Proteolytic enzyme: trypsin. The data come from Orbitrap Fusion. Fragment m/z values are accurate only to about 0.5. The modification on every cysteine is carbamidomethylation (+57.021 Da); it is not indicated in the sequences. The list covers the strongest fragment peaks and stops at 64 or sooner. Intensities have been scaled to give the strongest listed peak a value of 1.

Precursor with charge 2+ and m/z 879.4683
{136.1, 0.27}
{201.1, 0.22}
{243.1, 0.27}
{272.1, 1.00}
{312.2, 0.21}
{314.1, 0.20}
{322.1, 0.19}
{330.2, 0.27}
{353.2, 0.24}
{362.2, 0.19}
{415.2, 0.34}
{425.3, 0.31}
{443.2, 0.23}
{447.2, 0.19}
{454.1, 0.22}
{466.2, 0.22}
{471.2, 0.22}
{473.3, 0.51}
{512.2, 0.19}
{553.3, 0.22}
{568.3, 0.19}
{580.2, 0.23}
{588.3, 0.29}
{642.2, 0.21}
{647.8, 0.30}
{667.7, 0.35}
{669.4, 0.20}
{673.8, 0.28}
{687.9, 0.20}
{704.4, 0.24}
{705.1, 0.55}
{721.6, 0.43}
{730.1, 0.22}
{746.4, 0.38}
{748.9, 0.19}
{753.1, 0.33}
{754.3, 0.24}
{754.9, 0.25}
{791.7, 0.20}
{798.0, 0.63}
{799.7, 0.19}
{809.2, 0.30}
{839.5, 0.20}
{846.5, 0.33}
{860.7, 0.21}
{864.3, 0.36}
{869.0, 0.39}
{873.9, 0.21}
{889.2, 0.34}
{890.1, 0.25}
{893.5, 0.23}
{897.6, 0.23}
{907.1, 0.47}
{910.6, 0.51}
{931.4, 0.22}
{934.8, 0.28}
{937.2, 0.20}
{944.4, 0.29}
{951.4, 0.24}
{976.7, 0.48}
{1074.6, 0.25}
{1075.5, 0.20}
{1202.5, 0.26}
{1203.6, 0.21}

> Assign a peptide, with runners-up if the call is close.
LEAEIQQIQTEISQK [confident]

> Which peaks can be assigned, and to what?
y3 at 362.2; y6 at 705.1; y9 at 1074.6; y10 at 1202.5; b2 at 243.1; b3 at 314.1; b4 at 443.2; b4-H2O at 425.3; a4 at 415.2; y9 isotope at 1075.5; y10 isotope at 1203.6

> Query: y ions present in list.
y3, y6, y9 and y10.